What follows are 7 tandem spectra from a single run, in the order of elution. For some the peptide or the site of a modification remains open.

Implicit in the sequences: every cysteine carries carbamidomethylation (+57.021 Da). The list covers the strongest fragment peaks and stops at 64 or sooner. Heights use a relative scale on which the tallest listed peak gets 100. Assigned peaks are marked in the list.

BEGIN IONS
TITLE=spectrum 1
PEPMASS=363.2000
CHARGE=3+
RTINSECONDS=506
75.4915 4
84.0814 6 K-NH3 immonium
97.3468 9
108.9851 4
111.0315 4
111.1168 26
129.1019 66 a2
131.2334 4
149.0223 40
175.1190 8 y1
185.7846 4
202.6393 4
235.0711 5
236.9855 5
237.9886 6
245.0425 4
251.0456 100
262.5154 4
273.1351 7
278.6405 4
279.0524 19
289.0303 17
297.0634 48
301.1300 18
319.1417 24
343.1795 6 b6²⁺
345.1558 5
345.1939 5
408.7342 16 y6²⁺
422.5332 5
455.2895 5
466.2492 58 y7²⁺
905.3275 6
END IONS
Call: GVDRKEVER [75%] / none of these [25%]
Precursor neutral mass: 1086.578 Da

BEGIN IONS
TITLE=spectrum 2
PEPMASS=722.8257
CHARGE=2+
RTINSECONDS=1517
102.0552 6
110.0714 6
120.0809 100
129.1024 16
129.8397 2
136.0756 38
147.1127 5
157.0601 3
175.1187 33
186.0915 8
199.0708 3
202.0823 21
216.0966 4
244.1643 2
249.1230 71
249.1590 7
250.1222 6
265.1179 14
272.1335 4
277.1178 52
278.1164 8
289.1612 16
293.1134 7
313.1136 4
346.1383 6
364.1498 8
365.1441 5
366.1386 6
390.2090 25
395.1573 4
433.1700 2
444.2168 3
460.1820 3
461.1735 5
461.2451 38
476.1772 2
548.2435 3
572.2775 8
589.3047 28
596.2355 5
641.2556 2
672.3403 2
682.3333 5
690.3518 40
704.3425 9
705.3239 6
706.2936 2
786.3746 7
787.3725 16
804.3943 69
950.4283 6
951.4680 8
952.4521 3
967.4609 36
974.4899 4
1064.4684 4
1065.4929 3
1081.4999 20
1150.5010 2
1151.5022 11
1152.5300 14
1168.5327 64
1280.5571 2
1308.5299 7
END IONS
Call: unidentified
Precursor neutral mass: 1443.637 Da

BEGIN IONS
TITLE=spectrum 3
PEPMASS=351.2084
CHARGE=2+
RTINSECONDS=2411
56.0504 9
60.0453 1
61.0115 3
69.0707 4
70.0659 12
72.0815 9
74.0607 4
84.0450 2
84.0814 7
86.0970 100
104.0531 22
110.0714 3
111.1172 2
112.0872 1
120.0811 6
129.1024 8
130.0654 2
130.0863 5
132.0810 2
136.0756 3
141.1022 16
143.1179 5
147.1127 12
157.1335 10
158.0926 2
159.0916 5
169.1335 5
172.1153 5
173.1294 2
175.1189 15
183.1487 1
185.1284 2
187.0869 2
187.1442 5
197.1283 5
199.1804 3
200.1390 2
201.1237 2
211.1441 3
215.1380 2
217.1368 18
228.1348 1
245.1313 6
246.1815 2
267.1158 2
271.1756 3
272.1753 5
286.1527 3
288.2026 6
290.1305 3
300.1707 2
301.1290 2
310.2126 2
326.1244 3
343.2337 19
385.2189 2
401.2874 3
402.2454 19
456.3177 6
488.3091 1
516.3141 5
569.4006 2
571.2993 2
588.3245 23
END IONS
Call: no peptide assigned
Precursor neutral mass: 700.402 Da

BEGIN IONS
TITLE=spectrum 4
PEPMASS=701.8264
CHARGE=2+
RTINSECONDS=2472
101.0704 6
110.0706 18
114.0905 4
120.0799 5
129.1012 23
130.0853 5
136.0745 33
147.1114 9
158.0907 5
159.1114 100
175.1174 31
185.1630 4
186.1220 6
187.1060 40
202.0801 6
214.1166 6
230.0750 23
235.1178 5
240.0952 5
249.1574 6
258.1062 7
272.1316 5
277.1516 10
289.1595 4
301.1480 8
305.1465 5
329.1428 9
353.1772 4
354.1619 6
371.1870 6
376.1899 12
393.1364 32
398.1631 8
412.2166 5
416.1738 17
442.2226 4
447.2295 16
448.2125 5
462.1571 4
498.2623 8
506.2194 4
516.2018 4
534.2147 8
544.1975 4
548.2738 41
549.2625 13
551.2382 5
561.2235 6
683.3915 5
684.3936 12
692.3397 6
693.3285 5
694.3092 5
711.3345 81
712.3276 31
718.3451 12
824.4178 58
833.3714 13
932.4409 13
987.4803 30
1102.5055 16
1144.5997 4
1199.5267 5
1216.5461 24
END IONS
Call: no peptide assigned
Precursor neutral mass: 1401.638 Da

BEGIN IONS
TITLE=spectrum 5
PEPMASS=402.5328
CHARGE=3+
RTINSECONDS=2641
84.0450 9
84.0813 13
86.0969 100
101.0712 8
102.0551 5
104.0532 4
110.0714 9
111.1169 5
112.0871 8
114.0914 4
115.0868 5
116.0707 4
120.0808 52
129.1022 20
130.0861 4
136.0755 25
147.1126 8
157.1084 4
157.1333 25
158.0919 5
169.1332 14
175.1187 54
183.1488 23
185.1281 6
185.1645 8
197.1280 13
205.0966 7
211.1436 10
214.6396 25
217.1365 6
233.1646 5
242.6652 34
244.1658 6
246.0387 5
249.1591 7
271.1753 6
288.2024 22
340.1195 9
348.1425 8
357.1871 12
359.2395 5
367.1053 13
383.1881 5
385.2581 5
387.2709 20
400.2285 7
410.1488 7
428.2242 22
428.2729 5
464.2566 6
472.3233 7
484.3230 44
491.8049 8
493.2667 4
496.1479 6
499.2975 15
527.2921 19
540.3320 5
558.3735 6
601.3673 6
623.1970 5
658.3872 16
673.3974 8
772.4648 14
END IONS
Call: unidentified
Precursor neutral mass: 1204.577 Da

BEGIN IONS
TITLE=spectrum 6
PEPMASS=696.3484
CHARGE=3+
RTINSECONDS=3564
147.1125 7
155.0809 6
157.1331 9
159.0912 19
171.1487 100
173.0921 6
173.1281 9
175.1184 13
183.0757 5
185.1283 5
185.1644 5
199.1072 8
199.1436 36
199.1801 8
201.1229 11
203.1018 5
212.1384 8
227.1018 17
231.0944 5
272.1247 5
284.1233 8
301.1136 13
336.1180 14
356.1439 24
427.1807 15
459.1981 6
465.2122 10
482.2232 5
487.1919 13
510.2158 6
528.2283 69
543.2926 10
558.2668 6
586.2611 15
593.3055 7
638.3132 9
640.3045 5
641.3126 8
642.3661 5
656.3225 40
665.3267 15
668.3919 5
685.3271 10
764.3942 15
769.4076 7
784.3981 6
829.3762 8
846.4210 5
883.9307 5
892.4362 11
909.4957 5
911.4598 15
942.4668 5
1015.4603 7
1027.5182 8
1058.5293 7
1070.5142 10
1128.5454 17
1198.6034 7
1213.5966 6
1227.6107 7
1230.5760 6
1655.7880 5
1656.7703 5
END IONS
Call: none found
Precursor neutral mass: 2086.023 Da
Some peaks fit a peptide that may have been co-isolated: YGDFFVTVTGCK [z=2] - y1 147.11, b3 336.12, y4 465.21, y6 665.33, y7 764.39, y8 911.46, y9 1058.53, y11 1230.58

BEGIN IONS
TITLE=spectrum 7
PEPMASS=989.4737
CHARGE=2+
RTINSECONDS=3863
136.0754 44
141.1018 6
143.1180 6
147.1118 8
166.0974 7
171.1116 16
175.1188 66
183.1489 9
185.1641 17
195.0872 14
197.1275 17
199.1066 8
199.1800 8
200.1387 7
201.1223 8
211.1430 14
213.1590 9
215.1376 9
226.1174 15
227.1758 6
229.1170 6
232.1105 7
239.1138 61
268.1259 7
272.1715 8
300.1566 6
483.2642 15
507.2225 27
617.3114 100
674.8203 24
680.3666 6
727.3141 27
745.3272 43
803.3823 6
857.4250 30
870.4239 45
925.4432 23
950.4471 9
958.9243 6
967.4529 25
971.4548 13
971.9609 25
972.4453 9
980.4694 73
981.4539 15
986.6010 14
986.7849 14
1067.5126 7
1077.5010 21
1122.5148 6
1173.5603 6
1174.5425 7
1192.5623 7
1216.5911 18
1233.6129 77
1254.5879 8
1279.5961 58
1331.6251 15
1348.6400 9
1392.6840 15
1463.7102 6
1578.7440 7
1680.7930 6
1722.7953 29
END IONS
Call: not identified
Precursor neutral mass: 1976.933 Da

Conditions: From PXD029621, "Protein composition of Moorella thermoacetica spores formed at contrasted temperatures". organism=Moorella thermoacetica ATCC 39073. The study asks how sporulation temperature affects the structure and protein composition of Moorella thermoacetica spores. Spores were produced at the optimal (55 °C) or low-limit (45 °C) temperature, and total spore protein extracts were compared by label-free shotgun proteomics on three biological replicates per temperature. Spores lysed by bead beating, proteins given a short SDS-PAGE migration and in-gel trypsin digestion; nanoLC C18 75-min gradient on a Q Exactive Plus, data-dependent HCD, label-free spectral counting. The proteins underwent trypsin digestion. Fragment spectra were generated by HCD and measured on Exactive Plus.